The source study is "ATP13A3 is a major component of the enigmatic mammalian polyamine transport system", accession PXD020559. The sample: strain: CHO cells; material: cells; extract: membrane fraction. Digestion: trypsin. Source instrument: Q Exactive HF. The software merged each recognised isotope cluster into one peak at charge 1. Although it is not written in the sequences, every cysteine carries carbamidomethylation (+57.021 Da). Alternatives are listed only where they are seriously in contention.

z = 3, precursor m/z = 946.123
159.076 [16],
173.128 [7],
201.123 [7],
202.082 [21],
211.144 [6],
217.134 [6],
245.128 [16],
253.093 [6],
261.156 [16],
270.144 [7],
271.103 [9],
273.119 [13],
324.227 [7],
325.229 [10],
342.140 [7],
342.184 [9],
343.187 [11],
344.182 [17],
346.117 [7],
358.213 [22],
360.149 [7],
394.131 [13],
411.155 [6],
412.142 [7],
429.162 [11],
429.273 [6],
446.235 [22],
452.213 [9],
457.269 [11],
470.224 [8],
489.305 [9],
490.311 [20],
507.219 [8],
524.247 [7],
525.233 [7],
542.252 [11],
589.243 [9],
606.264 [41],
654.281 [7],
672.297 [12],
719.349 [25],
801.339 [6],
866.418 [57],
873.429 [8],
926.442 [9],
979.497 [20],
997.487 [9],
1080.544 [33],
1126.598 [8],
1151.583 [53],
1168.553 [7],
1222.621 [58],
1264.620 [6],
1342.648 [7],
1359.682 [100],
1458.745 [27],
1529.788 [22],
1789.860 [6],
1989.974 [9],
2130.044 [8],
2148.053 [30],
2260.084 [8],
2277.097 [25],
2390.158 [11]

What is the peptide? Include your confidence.
SANSSLEGTVTEMAVHAATIFLCGQNK
Certainty: high

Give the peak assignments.
b2 = 159.076, int. SL-CO = 173.128, int. SL = 201.123, int. NS = 202.082, a3 = 245.128, y2 = 261.156, b3 = 273.119, b4-H2O = 342.140, int. CGQ = 346.117, b4 = 360.149, y4 = 446.235, b6-H2O = 542.252, y5-NH3 = 589.243, y5 = 606.264, y6 = 719.349, y7 = 866.418, y8 = 979.497, y9 = 1080.544, y10 = 1151.583, y11 = 1222.621, y12-NH3 = 1342.648, y12 = 1359.682, y13 = 1458.745, y14 = 1529.788, y16 = 1789.860, y18 = 1989.974, y20-H2O = 2130.044, y20 = 2148.053, y21-NH3 = 2260.084, y21 = 2277.097, y22 = 2390.158

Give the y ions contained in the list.
y2, y4, y5, y6, y7, y8, y9, y10, y11, y12, y13, y14, y16, y18, y20, y21 and y22.

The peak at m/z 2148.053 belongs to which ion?
For m/z 2148.053, the assignment is y20: the last 20 residues (GTVTEMAVHAATIFLCGQNK), charge 1+.